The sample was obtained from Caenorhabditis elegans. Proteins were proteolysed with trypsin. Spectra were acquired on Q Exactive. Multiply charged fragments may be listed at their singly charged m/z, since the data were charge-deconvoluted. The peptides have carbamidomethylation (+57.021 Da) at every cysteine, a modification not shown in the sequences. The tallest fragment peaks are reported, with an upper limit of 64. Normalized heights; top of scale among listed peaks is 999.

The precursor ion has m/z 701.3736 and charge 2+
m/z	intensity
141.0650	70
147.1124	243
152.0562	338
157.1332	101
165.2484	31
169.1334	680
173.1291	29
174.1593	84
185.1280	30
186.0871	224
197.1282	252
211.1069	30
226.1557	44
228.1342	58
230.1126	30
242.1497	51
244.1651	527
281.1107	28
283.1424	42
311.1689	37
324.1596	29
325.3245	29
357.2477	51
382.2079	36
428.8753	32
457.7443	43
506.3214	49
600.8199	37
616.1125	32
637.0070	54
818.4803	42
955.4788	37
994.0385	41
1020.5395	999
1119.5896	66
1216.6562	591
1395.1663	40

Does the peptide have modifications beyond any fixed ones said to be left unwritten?
No, none to report.

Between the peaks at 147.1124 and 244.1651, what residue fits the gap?
The observed gap, 97.0527, agrees with the residue mass of proline (P), 97.0528.

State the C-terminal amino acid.
Lysine, K.

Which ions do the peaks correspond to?
147.1124  y1 +K
244.1651  y2 +P
357.2477  y3 +L
818.4803  y7
1020.5395  y9 +SD
1119.5896  y10 +V
1216.6562  y11 +P
186.0871  b2 +AN
283.1424  b3 +P
382.2079  b4 +V
226.1557  y2-H2O
169.1334  PV-CO internal
197.1282  PV internal
228.1342  NI internal
311.1689  NPV internal

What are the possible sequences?
- ANPVSDNISFLPK: 0.99

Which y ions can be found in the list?
y1, y2, y3, y7, y9, y10 and y11.

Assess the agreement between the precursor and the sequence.
Error in ppm: +1.9 (calculated m/z 701.3723).

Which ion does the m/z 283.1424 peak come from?
Ion: b3. m/z: 283.1424. Corresponds to the first 3 residues (ANP), charge 1+.

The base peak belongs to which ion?
The m/z 1020.5395 peak is y9, meaning the last 9 residues (SDNISFLPK), charge 1+.